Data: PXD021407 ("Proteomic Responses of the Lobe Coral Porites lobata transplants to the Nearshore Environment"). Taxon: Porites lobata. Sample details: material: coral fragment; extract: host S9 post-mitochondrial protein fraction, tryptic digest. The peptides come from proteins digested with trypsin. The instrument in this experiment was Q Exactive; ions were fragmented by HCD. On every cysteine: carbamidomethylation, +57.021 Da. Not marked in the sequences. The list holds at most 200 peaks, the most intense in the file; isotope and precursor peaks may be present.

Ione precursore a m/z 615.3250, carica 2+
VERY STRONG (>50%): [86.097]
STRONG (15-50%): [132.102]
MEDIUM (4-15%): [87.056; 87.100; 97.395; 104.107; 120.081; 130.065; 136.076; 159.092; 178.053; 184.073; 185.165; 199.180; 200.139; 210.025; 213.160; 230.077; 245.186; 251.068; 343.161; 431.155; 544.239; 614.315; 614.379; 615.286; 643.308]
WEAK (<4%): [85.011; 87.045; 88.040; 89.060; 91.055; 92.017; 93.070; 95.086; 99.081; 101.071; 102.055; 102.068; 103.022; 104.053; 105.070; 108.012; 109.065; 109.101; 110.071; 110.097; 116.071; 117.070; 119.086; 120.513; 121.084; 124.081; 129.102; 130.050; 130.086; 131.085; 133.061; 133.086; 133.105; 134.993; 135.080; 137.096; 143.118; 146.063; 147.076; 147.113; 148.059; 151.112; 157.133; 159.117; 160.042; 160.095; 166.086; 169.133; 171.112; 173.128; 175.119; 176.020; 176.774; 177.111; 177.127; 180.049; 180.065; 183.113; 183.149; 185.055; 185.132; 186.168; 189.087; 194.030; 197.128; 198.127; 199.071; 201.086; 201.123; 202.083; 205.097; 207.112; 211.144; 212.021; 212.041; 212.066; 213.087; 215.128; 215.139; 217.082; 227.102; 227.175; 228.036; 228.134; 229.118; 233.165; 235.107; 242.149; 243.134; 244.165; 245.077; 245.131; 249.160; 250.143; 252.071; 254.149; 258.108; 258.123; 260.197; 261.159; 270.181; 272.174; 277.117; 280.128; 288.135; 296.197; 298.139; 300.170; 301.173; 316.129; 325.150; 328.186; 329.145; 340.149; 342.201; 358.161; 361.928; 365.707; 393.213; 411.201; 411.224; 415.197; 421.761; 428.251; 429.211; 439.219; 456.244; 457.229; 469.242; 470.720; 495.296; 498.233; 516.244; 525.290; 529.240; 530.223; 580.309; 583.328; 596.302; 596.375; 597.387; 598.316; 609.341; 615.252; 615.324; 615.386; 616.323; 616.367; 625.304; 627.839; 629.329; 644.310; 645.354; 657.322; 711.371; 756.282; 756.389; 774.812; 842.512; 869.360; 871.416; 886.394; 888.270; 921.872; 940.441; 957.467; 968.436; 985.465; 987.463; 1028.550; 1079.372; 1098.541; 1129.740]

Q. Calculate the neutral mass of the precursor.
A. Computed: 1228.635 Da. Method: (m/z − 1.00728) × 2.

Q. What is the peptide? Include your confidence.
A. VLDEWLDNLI
Confidence: firm
Not ruled out: nothing close

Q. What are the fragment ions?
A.
mz,ion
132.102,y1
245.186,y2
213.160,b2
328.186,b3
457.229,b4
643.308,b5
756.389,b6
871.416,b7
985.465,b8
1098.541,b9
227.175,y2-H2O
342.201,y3-NH3
456.244,y4-H2O
439.219,b4-H2O
625.304,b5-H2O
968.436,b8-NH3
185.165,a2
957.467,a8
615.324,precursor++
200.139,internal-NL-CO
201.123,internal-LD-CO
202.083,internal-DN-CO
217.082,internal-DE-CO
228.134,internal-NL
229.118,internal-LD
230.077,internal-DN
245.077,internal-DE
272.174,internal-WL-CO
288.135,internal-EW-CO
300.170,internal-WL
316.129,internal-EW
340.149,internal-LDE-H2O
343.161,internal-LDN
358.161,internal-LDE
411.201,internal-EWL-H2O
415.197,internal-WLD
429.211,internal-EWL
431.155,internal-DEW
529.240,internal-WLDN
544.239,internal-LDEW
86.097,immonium L/I
87.056,immonium N
88.040,immonium D
102.055,immonium E
159.092,immonium W
87.100,immonium L/I 13C
133.105,y1 13C
160.095,immonium W 13C
186.168,a2 13C
644.310,b5 13C

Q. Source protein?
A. L-tryptophan decarboxylase PsiD-like domain-containing protein (PLOB_00027308, A0ABN8NT26), residues 17 to 26.

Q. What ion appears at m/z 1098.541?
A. m/z 1098.541 represents b9, namely the first 9 residues (VLDEWLDNL), charge 1+.

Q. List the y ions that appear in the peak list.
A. y1 and y2.

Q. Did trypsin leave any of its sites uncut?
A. Missed sites: 0.